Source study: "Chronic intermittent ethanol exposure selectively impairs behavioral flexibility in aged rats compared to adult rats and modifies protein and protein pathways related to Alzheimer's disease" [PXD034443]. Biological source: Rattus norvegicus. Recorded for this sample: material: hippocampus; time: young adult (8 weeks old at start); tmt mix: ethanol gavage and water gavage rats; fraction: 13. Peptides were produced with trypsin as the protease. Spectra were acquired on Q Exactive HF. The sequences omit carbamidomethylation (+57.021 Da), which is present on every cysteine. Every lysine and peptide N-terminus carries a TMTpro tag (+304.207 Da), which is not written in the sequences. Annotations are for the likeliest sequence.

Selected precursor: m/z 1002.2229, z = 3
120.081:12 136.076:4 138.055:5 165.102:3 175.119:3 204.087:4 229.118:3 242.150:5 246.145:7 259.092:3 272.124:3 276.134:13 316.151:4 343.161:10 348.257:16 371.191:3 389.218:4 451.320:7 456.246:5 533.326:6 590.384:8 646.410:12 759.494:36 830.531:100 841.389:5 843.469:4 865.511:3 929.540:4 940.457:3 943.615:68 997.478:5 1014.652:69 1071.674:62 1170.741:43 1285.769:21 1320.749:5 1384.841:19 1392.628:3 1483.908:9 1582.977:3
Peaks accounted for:
120.08  imm F
229.12  y2-NH3
242.15  int QI
246.15  y2
272.12  int GVD
276.13  int FQ
316.15  int LDS
343.16  int AGVD
371.19  int GVDV
389.22  int IFQ
533.33  b2
646.41  b3
759.49  b4
830.53  b5
943.62  b6
1014.65  b7
1071.67  b8
1170.74  b9
1285.77  b10
1384.84  b11
1483.91  b12
1582.98  b13
Candidate: LDLLALAGVDVVVLDSSQGNSIFQIN
Assignment confidence: 0.99
Mods: only the fixed ones; Calculated monoisotopic mass: 3003.6453 Da; Share of listed intensity explained: 85%; Cleavages seen: 13 of 25; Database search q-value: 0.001; Observed mass: 3003.647 Da; Order taken from the database: L1-D2, L14-Q24, I25-N26